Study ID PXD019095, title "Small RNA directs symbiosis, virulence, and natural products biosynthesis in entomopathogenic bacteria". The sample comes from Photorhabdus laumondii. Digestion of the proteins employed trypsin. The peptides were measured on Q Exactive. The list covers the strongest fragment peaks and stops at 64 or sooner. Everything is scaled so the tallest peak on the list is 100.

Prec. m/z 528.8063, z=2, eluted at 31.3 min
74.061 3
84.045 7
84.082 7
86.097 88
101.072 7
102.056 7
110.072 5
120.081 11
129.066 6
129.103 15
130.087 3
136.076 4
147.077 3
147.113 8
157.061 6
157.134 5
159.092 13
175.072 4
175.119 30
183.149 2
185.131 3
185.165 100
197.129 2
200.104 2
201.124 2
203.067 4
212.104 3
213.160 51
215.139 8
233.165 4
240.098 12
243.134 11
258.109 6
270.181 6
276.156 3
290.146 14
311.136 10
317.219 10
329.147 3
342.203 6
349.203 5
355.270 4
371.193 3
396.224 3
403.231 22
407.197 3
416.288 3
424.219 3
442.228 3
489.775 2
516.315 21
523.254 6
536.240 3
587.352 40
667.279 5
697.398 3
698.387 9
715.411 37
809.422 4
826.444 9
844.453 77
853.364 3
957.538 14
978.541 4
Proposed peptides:
1) VLEQALIDR (confidence 99%)
Mods: none; Matched intensity: 78%; Bond coverage: 8 of 8; Taxon: Photorhabdus laumondii; Measured neutral mass: 1055.598 Da; Residues the ladder does not order: none
Interpreted peaks:
| m/z | ion |
|---|---|
| 84.045 | immonium E-H2O |
| 86.097 | immonium L/I |
| 101.072 | immonium Q |
| 102.056 | immonium E |
| 157.134 | internal AL-CO |
| 175.119 | y1 |
| 185.131 | internal AL |
| 185.165 | a2 |
| 200.104 | internal QA |
| 213.160 | b2 |
| 215.139 | internal LE-CO |
| 240.098 | internal EQ-H2O |
| 243.134 | internal LE |
| 258.109 | internal EQ |
| 290.146 | y2 |
| 311.136 | internal EQA-H2O |
| 329.147 | internal EQA |
| 342.203 | b3 |
| 349.203 | y6-H2O++ |
| 371.193 | internal LEQ |
| 403.231 | y3 |
| 442.228 | internal LEQA |
| 516.315 | y4 |
| 587.352 | y5 |
| 697.398 | y6-H2O |
| 698.387 | y6-NH3 |
| 715.411 | y6 |
| 826.444 | y7-H2O |
| 844.453 | y7 |
| 957.538 | y8 |